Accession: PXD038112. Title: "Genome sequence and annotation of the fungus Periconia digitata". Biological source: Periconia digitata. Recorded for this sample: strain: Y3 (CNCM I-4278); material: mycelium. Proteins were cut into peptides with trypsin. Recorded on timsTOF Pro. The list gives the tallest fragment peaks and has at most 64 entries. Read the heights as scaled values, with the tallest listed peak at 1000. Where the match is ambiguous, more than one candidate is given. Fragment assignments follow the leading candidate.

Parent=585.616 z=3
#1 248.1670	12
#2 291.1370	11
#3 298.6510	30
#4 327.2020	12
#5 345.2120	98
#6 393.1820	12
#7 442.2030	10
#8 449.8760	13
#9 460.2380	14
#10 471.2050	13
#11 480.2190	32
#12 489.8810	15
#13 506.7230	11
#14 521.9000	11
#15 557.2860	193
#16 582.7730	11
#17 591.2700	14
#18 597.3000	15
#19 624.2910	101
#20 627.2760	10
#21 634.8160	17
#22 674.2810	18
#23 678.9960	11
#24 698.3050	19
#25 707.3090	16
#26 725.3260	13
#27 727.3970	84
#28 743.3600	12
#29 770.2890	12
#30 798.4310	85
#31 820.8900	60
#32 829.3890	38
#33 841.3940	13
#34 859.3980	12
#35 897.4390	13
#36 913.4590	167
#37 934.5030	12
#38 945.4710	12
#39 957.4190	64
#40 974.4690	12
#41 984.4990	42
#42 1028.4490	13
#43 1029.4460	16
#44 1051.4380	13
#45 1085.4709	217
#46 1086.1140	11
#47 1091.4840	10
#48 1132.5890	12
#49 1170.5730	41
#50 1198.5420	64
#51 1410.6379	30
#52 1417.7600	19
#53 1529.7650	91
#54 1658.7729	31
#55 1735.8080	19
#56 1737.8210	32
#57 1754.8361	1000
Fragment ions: 345.2120 -> y3; 460.2380 -> y4; 557.2860 -> y5; 727.3970 -> y7; 798.4310 -> y8; 913.4590 -> y9; 984.4990 -> y10; 634.8160 -> y12^2+; 829.3890 -> y15^2+; 624.2910 -> b5; 957.4190 -> b8; 1028.4490 -> b9; 1085.4709 -> b10; 1198.5420 -> b11; 1410.6379 -> b13; 327.2020 -> y3-18; 820.8900 -> y15-17^2+; 591.2700 -> b11-17^2+; 1754.8361 -> p
Best hit: PQNFHFADAGIPDPTK, very high
Theoretical neutral mass: 1753.8424 Da
Explained intensity: 77%
Bonds covered: 11 of 15
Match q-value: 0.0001
Organism: Periconia digitata
Neutral mass: 1753.826 Da
Order taken from the database: Q2-F4, P14-K16